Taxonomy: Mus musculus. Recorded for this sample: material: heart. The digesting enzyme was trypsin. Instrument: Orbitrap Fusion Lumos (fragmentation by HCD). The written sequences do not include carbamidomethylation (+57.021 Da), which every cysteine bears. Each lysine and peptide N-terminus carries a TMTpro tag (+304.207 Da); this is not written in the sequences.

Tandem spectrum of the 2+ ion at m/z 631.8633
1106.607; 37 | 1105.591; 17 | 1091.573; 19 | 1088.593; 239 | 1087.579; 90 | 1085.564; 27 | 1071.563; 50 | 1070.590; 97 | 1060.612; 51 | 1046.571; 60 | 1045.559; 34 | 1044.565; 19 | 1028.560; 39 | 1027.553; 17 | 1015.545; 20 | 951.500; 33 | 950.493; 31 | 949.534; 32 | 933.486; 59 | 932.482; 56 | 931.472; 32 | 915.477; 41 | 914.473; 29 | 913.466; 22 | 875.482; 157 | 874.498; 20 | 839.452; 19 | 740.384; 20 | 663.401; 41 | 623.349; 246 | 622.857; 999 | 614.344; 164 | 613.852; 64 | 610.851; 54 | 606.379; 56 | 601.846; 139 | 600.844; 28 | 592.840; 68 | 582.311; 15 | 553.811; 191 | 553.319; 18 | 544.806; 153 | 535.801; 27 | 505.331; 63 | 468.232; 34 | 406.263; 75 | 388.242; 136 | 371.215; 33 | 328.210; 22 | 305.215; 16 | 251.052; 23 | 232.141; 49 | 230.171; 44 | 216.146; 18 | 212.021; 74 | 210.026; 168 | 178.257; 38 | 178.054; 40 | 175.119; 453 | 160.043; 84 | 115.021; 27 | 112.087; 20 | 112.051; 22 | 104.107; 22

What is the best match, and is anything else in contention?
TVTGPDGRR 0.99

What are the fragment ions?
* 622.857 = p-H2O^2
* 175.119 = y1
* 623.349 = p-NH3^2
* 875.482 = b6
* 544.806 = b8^2
* 388.242 = y3
* 1070.590 = b8-H2O
* 406.263 = b1
* 505.331 = b2
* 606.379 = b3
* 663.401 = b4
* 371.215 = y3-NH3
* 535.801 = b8-H2O^2
* 112.087 = immonium R-NH3
* 740.384 = y7-H2O
* 839.452 = y8-H2O
* 305.215 = cleaved tag
* 582.311 = y5-H2O

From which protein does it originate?
Fibrinogen alpha chain (Fga, E9PV24), residues 415 to 423 (shared; other genes: 1).

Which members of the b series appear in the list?
b1, b2, b3, b4, b6 and b8.

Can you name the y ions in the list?
y1 and y3.

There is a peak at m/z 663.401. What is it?
m/z 663.401 represents b4, namely the first 4 residues (TVTG), charge 1+.